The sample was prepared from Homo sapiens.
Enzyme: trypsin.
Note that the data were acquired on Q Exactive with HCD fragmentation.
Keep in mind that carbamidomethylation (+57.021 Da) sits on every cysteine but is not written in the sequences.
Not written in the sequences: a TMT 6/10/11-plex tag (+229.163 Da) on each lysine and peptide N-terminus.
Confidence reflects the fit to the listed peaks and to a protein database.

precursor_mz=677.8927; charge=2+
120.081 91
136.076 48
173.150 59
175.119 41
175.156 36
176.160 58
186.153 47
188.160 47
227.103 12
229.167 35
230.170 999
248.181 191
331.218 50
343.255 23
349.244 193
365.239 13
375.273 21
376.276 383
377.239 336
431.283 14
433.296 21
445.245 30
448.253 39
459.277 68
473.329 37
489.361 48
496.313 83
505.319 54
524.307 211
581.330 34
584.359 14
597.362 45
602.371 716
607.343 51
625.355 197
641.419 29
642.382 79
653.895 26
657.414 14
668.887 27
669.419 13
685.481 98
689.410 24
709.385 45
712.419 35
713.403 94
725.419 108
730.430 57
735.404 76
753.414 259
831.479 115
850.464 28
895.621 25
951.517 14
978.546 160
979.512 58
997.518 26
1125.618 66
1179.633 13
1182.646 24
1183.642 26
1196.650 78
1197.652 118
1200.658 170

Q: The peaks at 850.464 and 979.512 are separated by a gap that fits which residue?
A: Between the peaks lies a gap of 129.048, matching glutamate (E), for which the residue mass is 129.043.

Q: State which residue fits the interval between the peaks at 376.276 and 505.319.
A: The observed gap, 129.043, agrees with the residue mass of glutamate (E), 129.043.

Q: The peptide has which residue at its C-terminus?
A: Lysine (K)

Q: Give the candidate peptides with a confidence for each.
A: FFTQPEK [99%]

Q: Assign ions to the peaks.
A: F immonium 120.081; int. PE 227.103; cleaved tag 230.170; a1 349.244; y1 376.276; b1 377.239; a2 496.313; y2 505.319; b2 524.307; y3-H2O 584.359; a3 597.362; y3 602.371; b3-H2O 607.343; b3 625.355; p-H2O++ 668.887; y4-H2O 712.419; y4-NH3 713.403; a4 725.419; y4 730.430; b4-H2O 735.404; b4 753.414; y5 831.479; b5 850.464; a6 951.517; y6 978.546; b6 979.512

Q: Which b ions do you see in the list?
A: b1, b2, b3, b4, b5 and b6.

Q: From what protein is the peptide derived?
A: Sister chromatid cohesion protein PDS5 homolog A (PDS5A, Q29RF7), residues 1107 to 1113.

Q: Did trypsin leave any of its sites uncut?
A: None.